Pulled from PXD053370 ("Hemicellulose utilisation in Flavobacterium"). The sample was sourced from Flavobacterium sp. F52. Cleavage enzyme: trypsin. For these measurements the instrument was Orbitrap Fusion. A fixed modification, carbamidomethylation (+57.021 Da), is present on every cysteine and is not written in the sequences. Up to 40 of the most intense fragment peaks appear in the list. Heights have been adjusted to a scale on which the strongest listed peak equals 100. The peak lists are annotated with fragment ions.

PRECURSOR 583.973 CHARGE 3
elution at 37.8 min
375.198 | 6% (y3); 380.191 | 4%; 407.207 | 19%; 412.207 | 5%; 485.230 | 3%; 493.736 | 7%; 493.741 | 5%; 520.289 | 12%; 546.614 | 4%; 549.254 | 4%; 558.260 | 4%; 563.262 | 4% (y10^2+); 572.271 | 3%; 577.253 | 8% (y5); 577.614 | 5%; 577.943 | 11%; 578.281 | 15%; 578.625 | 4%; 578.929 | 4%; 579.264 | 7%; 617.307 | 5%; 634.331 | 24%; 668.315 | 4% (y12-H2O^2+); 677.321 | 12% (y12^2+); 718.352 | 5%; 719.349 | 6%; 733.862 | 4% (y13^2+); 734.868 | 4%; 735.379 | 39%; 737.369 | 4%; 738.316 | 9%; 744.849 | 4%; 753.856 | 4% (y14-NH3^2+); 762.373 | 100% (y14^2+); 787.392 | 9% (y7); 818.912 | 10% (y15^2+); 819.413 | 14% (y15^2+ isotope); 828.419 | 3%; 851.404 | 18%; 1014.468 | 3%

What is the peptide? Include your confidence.
#1 LIGLDLSHNPISDAER 99%
Probably mixed in: LEHWGDLYTNITMR (3+, m/z 583.62): b3 380.19, y3 407.21, y4 520.29, y5 634.33, y6 735.38, b6 738.32, b7 851.40, b8 1014.47